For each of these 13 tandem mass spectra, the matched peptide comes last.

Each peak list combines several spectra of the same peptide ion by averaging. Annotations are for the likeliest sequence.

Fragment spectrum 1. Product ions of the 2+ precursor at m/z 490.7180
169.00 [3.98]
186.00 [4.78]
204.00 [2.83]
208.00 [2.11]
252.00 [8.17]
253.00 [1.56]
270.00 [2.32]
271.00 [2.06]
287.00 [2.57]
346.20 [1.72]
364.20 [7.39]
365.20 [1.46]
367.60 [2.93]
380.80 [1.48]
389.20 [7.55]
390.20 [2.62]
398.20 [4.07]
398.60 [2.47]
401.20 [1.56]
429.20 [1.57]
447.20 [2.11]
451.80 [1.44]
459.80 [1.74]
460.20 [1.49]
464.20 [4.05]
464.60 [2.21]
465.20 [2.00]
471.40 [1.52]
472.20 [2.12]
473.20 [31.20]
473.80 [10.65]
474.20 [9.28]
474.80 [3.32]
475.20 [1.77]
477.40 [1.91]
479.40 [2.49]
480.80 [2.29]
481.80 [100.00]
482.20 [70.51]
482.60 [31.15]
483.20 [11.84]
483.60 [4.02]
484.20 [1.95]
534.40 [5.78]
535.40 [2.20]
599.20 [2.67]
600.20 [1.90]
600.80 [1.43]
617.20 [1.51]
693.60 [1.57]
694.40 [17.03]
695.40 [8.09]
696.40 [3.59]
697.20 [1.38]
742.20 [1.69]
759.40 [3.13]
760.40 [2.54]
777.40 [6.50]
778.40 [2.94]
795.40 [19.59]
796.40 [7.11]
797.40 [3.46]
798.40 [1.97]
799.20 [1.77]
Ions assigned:
364.20  y3
534.40  y5
694.40  y6
795.40  y7
398.20  y7++
447.20  b4
759.40  b7-H2O
481.80  precursor-H2O++
365.20  y3 13C
535.40  y5 13C
695.40  y6 13C
796.40  y7 13C
Potential peptides: {"GQTC[Carbamidomethyl]GLC[Carbamidomethyl]GK": "99%"}

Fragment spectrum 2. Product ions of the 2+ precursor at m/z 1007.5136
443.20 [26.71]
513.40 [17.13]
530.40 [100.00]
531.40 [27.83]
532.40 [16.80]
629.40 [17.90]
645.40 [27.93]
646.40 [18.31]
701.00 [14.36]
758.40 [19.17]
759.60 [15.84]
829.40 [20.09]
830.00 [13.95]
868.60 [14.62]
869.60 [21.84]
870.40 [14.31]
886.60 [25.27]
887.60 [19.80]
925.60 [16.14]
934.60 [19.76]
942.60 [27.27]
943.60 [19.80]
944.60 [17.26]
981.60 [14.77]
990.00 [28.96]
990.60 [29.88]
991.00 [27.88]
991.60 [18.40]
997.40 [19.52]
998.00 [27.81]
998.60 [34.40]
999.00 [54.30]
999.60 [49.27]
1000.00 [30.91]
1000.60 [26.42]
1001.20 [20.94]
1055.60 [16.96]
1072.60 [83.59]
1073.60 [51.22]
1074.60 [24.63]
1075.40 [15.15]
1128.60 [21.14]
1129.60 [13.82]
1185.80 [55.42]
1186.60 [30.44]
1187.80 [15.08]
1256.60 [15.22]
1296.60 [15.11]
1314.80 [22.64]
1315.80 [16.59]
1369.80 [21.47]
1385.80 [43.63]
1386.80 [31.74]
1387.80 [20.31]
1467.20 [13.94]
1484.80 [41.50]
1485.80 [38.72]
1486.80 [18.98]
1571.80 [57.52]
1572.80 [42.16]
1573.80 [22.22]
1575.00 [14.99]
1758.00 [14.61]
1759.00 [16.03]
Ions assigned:
530.40  y4
645.40  y5
758.40  y6
886.60  y7
1072.60  y9
1185.80  y10
1314.80  y11
1385.80  y12
1571.80  y14
1758.00  y16
443.20  b4
629.40  b6
829.40  b8
942.60  b9
999.60  b10
1128.60  b11
1256.60  b12
1369.80  b13
868.60  y7-H2O
869.60  y7-NH3
1055.60  y9-NH3
925.60  b9-NH3
981.60  b10-H2O
513.40  y4-NH3 or b5-NH3
1484.80  y13 or b14
999.00  precursor-H2O++
531.40  y4 13C
870.40  y7-NH3 13C
1073.60  y9 13C
1129.60  b11 13C
1315.80  y11 13C
1386.80  y12 13C
1572.80  y14 13C
1759.00  y16 13C
Potential peptides: {"KQADSVAELGEQIDNLQR": "99%"}

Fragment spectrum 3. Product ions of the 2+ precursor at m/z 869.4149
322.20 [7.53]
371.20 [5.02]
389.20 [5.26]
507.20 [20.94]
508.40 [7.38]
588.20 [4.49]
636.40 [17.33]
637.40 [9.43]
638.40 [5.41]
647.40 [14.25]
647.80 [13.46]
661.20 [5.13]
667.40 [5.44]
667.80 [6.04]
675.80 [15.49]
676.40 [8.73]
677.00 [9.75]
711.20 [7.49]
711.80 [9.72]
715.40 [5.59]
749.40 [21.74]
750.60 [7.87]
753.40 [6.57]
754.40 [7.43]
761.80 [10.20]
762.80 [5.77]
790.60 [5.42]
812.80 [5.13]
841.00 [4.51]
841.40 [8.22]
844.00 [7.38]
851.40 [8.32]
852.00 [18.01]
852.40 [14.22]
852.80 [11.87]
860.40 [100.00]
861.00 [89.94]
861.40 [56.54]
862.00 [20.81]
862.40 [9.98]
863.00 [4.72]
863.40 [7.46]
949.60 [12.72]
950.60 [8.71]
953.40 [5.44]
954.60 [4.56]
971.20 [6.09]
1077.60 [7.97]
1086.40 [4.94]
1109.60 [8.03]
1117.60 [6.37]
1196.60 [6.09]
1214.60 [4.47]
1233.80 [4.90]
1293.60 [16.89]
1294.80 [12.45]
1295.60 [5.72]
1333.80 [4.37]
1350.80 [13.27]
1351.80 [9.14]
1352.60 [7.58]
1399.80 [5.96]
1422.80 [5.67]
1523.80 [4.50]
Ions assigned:
322.20  y2
507.20  y4
636.40  y5
749.40  y6
949.60  y8
1109.60  y9
1196.60  y10
1293.60  y11
647.40  y11++
1350.80  y12
675.80  y12++
711.80  y13++
761.80  y14++
371.20  b4-NH3
1214.60  b12-NH3
1399.80  b14-NH3
860.40  precursor-H2O++
508.40  y4 13C
637.40  y5 13C
750.60  y6 13C
950.60  y8 13C
1351.80  y12 13C
Potential peptides: {"QSTAGPSC[Carbamidomethyl]SLLENAFR": "99%"}

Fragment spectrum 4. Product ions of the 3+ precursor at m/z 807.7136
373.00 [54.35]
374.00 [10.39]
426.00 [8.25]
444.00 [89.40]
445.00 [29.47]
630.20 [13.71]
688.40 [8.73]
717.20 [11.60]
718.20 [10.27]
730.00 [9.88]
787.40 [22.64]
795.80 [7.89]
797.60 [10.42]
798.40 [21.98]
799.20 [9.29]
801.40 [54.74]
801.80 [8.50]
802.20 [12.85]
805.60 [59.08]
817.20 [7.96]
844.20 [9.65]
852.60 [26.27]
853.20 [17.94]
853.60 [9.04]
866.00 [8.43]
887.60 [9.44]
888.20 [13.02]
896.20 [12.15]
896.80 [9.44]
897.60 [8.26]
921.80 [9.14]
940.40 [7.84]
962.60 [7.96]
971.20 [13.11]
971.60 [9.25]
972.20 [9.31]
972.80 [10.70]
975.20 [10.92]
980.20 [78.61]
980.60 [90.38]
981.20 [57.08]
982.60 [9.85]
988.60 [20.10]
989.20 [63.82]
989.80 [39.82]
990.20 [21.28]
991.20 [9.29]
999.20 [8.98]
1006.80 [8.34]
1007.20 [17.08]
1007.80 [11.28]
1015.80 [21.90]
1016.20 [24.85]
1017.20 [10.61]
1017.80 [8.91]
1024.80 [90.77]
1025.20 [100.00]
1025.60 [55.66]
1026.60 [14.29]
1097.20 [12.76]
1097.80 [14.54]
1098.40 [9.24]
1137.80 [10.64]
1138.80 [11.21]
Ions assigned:
373.00  y3
444.00  y4
630.20  y6
717.20  y7
730.00  b6
888.20  b8
975.20  b9
896.20  b17++
940.40  b18++
989.20  b19++
1025.20  b20++
1137.80  b22++
980.60  b19-H2O++
374.00  y3 13C
445.00  y4 13C
Potential peptides: {"NIEEDEASSSSQVTQVSSVAPEK": "90%"}

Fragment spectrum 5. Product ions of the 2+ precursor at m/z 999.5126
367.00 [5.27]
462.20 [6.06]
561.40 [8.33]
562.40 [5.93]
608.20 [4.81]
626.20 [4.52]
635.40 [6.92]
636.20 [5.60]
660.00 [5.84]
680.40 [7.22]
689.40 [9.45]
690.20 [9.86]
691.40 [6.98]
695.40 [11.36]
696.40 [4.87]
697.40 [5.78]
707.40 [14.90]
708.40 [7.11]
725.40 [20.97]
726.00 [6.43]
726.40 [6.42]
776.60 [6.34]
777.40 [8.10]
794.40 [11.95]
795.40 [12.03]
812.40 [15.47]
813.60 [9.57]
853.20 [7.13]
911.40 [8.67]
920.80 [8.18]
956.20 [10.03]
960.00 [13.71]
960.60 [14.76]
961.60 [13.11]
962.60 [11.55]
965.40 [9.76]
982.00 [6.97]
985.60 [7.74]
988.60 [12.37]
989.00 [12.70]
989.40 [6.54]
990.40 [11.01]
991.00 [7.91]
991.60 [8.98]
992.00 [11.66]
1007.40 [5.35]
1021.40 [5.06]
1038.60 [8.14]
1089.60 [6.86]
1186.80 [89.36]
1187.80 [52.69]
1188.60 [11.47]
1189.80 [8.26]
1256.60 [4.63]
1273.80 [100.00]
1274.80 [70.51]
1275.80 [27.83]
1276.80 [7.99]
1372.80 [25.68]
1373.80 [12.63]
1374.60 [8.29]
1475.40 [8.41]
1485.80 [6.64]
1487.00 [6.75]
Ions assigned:
635.40  y5
960.60  y8
1089.60  y9
1186.80  y10
1273.80  y11
1372.80  y12
1485.80  y13
626.20  b6
725.40  b7
812.40  b8
1038.60  b10
1256.60  y11-NH3
608.20  b6-H2O
707.40  b7-H2O
794.40  b8-H2O
795.40  b8-NH3
697.40  a7
990.40  precursor-H2O++
813.60  b8 13C
1187.80  y10 13C
1274.80  y11 13C
1373.80  y12 13C
1487.00  y13 13C
Potential peptides: {"GPTEQLVSPEPEVFEIAR": "90%"}

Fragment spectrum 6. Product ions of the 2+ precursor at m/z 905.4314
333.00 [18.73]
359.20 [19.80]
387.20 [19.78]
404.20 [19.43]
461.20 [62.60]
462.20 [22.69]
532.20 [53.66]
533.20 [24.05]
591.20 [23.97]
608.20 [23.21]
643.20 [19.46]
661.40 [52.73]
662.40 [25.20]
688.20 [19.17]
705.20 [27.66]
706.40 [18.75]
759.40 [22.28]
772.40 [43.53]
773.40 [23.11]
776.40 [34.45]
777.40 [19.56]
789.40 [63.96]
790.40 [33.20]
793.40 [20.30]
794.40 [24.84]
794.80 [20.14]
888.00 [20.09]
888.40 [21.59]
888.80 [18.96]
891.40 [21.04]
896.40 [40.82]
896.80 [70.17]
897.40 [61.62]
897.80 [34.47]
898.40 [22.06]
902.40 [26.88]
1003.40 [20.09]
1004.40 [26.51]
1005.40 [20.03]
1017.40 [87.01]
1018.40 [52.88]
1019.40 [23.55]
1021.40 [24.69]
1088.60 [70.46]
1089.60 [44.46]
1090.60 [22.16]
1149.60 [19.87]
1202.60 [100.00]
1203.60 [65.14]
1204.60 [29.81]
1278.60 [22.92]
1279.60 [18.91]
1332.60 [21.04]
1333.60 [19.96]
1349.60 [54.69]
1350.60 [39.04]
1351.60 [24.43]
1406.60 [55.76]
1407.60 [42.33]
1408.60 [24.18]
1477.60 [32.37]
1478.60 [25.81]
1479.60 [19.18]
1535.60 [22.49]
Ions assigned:
532.20  y4
661.40  y5
789.40  y6
902.40  y7
1017.40  y8
1088.60  y9
1202.60  y10
1349.60  y11
1406.60  y12
1477.60  y13
333.00  b3
404.20  b4
608.20  b6
793.40  b8
1021.40  b10
1149.60  b11
1278.60  b12
1535.60  b14
643.20  y5-H2O
387.20  b4-NH3
591.20  b6-NH3
705.20  b7-NH3
891.40  b9-NH3
1003.40  b10-H2O
1004.40  b10-NH3
461.20  y3 or b5
1332.60  y11-NH3 or b13-NH3
896.80  precursor-H2O++
897.40  precursor-NH3++
533.20  y4 13C
662.40  y5 13C
790.40  y6 13C
1005.40  b10-NH3 13C
1018.40  y8 13C
1089.60  y9 13C
1203.60  y10 13C
1279.60  b12 13C
1350.60  y11 13C
1407.60  y12 13C
1478.60  y13 13C
Potential peptides: {"FGQAGFNADIQEAWQK": "99%"}

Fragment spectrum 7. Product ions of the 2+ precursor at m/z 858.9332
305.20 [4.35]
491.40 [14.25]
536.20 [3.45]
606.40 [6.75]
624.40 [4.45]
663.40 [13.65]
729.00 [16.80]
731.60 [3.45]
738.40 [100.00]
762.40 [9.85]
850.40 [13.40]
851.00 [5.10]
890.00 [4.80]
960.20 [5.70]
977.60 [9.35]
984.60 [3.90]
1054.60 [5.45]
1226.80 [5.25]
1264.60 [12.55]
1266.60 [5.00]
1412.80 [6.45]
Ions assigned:
305.20  y3
491.40  y4
606.40  y5
663.40  y6
762.40  y7
977.60  y9
1264.60  y11
1054.60  b9
1226.80  b11
1412.80  b12
729.00  y13-H2O++
Potential peptides: {"IEPITWNTVGDWTGK": "99%"}

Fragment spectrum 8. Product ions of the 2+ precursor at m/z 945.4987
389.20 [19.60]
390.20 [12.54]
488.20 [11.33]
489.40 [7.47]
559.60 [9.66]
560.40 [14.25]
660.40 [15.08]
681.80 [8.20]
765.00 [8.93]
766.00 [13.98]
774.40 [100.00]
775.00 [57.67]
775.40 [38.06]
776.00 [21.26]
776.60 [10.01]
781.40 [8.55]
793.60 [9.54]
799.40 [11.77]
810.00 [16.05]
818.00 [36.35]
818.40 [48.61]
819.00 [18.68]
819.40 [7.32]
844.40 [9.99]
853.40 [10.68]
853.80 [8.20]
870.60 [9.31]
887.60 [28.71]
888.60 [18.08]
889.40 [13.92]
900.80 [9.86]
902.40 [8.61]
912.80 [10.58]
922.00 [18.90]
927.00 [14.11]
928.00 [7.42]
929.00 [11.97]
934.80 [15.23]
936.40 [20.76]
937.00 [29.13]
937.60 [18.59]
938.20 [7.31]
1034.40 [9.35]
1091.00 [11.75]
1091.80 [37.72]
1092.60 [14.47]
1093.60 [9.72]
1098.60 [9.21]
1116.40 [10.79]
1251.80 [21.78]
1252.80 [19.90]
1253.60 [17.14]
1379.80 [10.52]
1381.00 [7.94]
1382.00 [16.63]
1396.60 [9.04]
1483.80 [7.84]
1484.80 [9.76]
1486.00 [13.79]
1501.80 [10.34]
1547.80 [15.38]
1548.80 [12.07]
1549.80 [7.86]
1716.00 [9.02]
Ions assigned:
389.20  y3
488.20  y4
559.60  y5
660.40  y6
774.40  y7
887.60  y8
1034.40  y9
1091.80  y10
1251.80  y11
1379.80  y12
1547.80  y14
818.40  y15++
853.40  y16++
799.40  b8
1116.40  b11
1501.80  b15
1716.00  b17
870.60  y8-NH3
781.40  b8-H2O
1098.60  b11-H2O
1483.80  b15-H2O
1484.80  b15-NH3
936.40  precursor-H2O++
888.60  y8 13C
1252.80  y11 13C
1381.00  y12 13C
1548.80  y14 13C
Potential peptides: {"ALASPAQC[Carbamidomethyl]GFINTAVLTR": "99%"}

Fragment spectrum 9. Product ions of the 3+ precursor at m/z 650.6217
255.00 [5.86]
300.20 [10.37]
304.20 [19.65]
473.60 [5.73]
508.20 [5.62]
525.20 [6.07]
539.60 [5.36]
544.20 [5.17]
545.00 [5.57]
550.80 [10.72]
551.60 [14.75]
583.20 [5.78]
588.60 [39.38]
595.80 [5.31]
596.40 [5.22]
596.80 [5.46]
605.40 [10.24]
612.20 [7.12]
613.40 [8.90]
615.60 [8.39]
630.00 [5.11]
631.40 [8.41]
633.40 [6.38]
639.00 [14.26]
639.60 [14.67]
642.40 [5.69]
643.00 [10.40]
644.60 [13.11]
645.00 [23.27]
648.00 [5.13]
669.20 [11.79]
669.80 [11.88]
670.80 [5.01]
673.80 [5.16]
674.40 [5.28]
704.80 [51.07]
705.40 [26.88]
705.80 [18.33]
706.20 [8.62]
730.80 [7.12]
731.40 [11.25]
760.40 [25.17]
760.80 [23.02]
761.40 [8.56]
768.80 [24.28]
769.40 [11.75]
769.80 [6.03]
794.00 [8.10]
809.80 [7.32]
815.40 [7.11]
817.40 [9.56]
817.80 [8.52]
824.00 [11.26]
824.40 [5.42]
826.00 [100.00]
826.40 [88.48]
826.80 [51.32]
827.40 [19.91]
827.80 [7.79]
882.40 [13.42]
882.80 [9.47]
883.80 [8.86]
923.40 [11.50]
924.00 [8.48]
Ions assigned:
304.20  y2
826.00  y13++
882.80  y14++
300.20  b3
613.40  b6
824.00  b14++
704.80  y11++ or y5
817.80  y6 or y13-NH3++
645.00  precursor-H2O+++
Potential peptides: {"DALNQAM[Oxidation]DEELERDER": "99%"}

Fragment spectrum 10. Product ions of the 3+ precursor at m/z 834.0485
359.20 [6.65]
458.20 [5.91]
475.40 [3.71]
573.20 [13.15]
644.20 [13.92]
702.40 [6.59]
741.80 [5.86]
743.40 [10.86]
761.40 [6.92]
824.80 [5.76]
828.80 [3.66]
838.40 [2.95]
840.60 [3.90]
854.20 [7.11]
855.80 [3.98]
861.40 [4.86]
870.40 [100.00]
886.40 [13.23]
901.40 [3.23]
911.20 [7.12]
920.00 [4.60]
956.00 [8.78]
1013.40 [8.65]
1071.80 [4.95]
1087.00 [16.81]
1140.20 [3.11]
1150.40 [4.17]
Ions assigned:
359.20  y3
573.20  y5
886.40  y10
870.40  y17++
1013.40  y20++
1150.40  y23++
761.40  b8
861.40  y17-H2O++
458.20  b5-H2O
743.40  b8-H2O
855.80  b17-H2O++
644.20  y6 or b7-H2O
Potential peptides: {"EAGAFDAVPC[Carbamidomethyl]SHWADGGAGAVDLAR": "90%"}

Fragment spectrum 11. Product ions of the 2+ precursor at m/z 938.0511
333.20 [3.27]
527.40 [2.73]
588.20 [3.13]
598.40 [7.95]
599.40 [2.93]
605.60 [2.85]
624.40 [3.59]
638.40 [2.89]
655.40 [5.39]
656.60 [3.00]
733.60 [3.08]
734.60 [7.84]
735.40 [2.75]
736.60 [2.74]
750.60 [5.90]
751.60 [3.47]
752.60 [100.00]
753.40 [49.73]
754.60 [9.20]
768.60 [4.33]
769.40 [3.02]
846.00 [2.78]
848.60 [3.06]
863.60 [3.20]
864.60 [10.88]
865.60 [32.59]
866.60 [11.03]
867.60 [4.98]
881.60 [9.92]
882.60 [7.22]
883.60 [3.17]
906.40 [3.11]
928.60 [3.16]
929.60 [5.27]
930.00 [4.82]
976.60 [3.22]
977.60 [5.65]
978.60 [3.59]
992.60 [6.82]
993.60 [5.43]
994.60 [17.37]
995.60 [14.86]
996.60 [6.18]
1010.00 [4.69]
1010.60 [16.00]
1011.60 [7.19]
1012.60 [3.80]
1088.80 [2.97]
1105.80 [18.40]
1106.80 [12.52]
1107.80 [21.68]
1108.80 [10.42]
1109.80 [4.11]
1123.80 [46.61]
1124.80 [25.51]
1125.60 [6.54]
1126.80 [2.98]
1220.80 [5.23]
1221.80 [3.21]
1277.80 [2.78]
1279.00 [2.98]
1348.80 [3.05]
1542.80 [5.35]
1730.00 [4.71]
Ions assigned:
333.20  y3
598.40  y6
752.60  y8
865.60  y9
994.60  y10
1107.80  y11
1348.80  y13
527.40  b5
768.60  b7
881.60  b8
1010.60  b9
1123.80  b10
1277.80  b12
848.60  y9-NH3
976.60  y10-H2O
977.60  y10-NH3
750.60  b7-H2O
863.60  b8-H2O
864.60  b8-NH3
992.60  b9-H2O
1105.80  b10-H2O
599.40  y6 13C
753.40  y8 13C
866.60  y9 13C
882.60  b8 13C
978.60  y10-NH3 13C
1011.60  b9 13C
1106.80  b10-H2O 13C
1108.80  y11 13C
1124.80  b10 13C
Potential peptides: {"AQLTLQIIELPGPPASVK": "99%"}

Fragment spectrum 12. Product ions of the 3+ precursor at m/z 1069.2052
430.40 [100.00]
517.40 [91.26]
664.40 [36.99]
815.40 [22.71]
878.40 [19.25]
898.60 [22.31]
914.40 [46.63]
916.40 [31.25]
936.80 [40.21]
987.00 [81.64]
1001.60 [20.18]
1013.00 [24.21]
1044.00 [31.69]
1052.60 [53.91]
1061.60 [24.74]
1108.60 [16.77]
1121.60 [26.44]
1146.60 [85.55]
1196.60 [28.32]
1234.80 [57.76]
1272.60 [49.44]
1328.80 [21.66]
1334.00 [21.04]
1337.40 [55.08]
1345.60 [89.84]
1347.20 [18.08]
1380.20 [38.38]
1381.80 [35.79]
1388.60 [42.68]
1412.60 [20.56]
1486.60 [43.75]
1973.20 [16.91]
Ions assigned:
430.40  y4
517.40  y5
664.40  y6
878.40  y8
1121.60  y10
1234.80  y11
1334.00  y12
1146.60  y21++
1196.60  y22++
815.40  b9
914.40  b10
1412.60  b15
936.80  b19++
1345.60  b26++
1388.60  b27++
1486.60  b29++
1052.60  b12-H2O
Potential peptides: {"QIDAGSGSVVGVNDLNQAFVLQDDVFSPVSK": "90%"}

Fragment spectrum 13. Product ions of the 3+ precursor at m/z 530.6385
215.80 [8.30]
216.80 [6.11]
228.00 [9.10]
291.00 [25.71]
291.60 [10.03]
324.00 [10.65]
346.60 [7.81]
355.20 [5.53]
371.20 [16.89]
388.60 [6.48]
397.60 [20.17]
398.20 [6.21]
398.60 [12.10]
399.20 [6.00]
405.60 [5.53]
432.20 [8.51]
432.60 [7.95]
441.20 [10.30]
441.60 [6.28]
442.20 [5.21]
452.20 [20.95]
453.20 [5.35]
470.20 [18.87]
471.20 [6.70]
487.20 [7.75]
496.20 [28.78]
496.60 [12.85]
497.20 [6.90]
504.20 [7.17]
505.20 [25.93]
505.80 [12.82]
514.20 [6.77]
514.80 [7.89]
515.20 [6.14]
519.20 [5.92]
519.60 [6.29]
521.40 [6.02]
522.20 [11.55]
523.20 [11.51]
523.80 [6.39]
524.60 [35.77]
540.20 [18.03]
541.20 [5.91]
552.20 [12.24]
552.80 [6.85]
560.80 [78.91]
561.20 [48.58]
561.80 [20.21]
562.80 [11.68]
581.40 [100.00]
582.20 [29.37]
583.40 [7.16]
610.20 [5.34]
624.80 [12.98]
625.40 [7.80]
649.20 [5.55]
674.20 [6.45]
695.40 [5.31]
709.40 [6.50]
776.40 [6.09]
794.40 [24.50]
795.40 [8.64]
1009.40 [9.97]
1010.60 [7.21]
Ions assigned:
371.20  y3
581.40  y5
709.40  y6
355.20  y6++
560.80  y10++
624.80  y11++
470.20  b4
695.40  b6
794.40  b7
397.60  b7++
441.20  b8++
1009.40  b9
505.20  b9++
452.20  b4-H2O
776.40  b7-H2O
432.20  b8-H2O++
496.20  b9-H2O++
524.60  precursor-H2O+++
471.20  b4 13C
795.40  b7 13C
1010.60  b9 13C
Potential peptides: {"EIVQPQVSQPLPVR": "99%"}

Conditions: Taxon: Danio rerio. For these spectra the fragmentation method was CID. The fragment scans are low resolution (about ±0.5 m/z).